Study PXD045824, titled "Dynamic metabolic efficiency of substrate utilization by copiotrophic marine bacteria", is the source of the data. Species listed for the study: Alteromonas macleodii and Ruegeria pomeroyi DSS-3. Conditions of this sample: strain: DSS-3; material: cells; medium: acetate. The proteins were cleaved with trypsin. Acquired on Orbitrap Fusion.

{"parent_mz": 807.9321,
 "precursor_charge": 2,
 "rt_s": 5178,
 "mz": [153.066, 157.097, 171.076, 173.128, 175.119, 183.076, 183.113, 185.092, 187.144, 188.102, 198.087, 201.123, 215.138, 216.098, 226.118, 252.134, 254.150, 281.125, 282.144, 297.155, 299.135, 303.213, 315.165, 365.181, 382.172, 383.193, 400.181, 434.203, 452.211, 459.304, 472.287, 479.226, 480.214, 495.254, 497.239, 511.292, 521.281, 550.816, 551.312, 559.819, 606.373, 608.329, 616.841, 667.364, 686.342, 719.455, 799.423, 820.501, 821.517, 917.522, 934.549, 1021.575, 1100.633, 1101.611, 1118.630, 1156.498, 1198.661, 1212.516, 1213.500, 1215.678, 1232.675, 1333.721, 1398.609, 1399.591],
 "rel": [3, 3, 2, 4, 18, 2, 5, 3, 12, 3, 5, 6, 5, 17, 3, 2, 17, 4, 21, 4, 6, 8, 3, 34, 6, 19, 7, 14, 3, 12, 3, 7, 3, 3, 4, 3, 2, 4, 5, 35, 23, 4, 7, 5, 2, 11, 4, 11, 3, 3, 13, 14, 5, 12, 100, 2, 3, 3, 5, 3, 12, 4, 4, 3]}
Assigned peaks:
- 175.119: y1+ +R
- 303.213: y2+ +K
- 459.304: y4+ +GV
- 606.373: y5+ +F
- 719.455: y6+ +I
- 820.501: y7+ +T
- 934.549: y8+ +N
- 1021.575: y9+ +S
- 511.292: y9++
- 1118.630: y10+ +P
- 559.819: y10++
- 1232.675: y11+ +N
- 616.841: y11++
- 1333.721: y12+ +T
- 667.364: y12++
- 183.076: b2+ +[Gln->pyro-Glu]-QA
- 282.144: b3+ +V
- 383.193: b4+ +T
- 497.239: b5+ +N
- 917.522: y8-NH3+
- 1101.611: y10-NH3+
- 550.816: y10-H2O++
- 608.329: y11-NH3++
- 365.181: b4-H2O+
- 479.226: b5-H2O+
- 254.150: a3+
- 799.423: parent-NH3++
- 157.097: int. GV
- 173.128: int. VT-CO
- 183.113: int. VT-H2O
- 185.092: int. PS
- 187.144: int. TI-CO
- 188.102: int. TN-CO
- 198.087: int. TN-H2O
- 201.123: int. VT
- 215.138: int. TI
- 216.098: int. TN
- 281.125: int. NPS-H2O
- 297.155: int. VTN-H2O
- 299.135: int. NPS
- 315.165: int. VTN
- 400.181: int. TNPS
Putative peptide: [Gln->pyro-Glu]-QAVTNPSNTIFGVKR
Estimated confidence: 99%
Not ruled out: none found
Chemical formula: C71H115N21O22
Error: -1.8 ppm
Share of listed intensity explained: 86%
Backbone bonds with an ion: 12 of 14
Organism: Ruegeria pomeroyi
Observed mass: 1613.850 Da